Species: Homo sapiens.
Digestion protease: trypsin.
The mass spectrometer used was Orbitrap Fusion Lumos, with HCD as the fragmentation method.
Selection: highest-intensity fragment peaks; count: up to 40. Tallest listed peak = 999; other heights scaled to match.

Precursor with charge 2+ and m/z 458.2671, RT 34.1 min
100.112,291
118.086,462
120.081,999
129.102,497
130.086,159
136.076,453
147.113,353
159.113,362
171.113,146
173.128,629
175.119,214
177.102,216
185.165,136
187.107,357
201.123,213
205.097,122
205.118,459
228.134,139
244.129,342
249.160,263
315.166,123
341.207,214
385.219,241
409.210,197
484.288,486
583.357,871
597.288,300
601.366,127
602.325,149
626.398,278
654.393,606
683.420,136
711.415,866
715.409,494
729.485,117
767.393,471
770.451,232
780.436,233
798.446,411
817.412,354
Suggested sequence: RLDVVAGSV
ID confidence: secure
Modified residues: none | Precursor mass error: +1.2 ppm | Bond coverage: 6 of 8 | Organism: Homo sapiens | Order not shown by the fragments: R1-D3
Identified fragments: 118.086 y1; 187.107 y2-H2O; 205.118 y2; 228.134 internal VAG; 244.129 y3-H2O; 315.166 y4-H2O; 385.219 b3; 484.288 b4; 583.357 b5; 626.398 a6; 654.393 b6; 683.420 a7; 711.415 b7; 770.451 a8; 780.436 b8-H2O; 798.446 b8